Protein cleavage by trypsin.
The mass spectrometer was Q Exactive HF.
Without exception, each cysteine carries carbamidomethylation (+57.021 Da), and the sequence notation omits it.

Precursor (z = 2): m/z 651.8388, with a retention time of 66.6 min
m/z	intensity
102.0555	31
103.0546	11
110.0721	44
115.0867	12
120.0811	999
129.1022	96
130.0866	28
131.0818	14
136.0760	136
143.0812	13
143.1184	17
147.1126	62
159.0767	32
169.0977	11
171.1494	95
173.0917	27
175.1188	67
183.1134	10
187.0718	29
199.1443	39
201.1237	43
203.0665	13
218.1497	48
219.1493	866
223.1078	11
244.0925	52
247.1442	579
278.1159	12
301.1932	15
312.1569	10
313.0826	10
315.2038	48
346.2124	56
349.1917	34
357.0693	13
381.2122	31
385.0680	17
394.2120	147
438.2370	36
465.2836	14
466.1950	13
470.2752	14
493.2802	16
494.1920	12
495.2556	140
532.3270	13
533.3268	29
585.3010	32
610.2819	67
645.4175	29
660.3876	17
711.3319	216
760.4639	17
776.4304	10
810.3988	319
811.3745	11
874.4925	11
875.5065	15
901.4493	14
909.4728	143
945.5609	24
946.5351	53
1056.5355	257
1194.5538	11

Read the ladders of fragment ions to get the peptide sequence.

The precursor at m/z 651.8388 with charge 2+ has a neutral mass of 1301.663 Da.

y-ion ladder, read starting at the C-terminus, from H2O plus a proton (19.018):
y1 147.1126: +128.0948 = K
y2 218.1497: +71.0371 = A
y3 381.2122: +163.0625 = Y
y4 438.2370: +57.0248 = G
y5 495.2556: +57.0186 = G
y6 610.2819: +115.0263 = D
y7 711.3319: +101.0500 = T
y8 810.3988: +99.0669 = V
y9 909.4728: +99.0740 = V
y10 1056.5355: +147.0627 = F
Step from the final y ion to the whole peptide (MH+): 246.13 = a gap that may be F + V (this step gives no order)

b ladder (N-terminus first), start = proton (1.007):
b2 247.1442: +246.1369 = a gap that may be F + V (this step gives no order)
b3 394.2120: +147.0678 = F
b4 493.2802: +99.0682 = V

Together the steps give (246.1369 Da)FVVTDGGYAK, with each open stretch written as its mass.

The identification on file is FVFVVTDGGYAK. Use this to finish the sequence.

246.1369 Da is FV, whose residues add up to 246.137.
The whole peptide comes to 1301.666 Da, against 1301.663 measured.

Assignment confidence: 99%
Annotated peaks: y1 (147.11), y2 (218.15), y3 (381.21), y4 (438.24), y5 (495.26), y6 (610.28), y7 (711.33), y8 (810.40), y9 (909.47), y10 (1056.54), b2 (247.14), b3 (394.21), b4 (493.28), y1-H2O (129.10), y1-NH3 (130.09), y2-NH3 (201.12), a2 (219.15), a4 (465.28), internal-VV-CO (171.15), internal-VV (199.14), internal-GGY (278.12), internal-VFV (346.21), imm. F (120.08), imm. Y (136.08)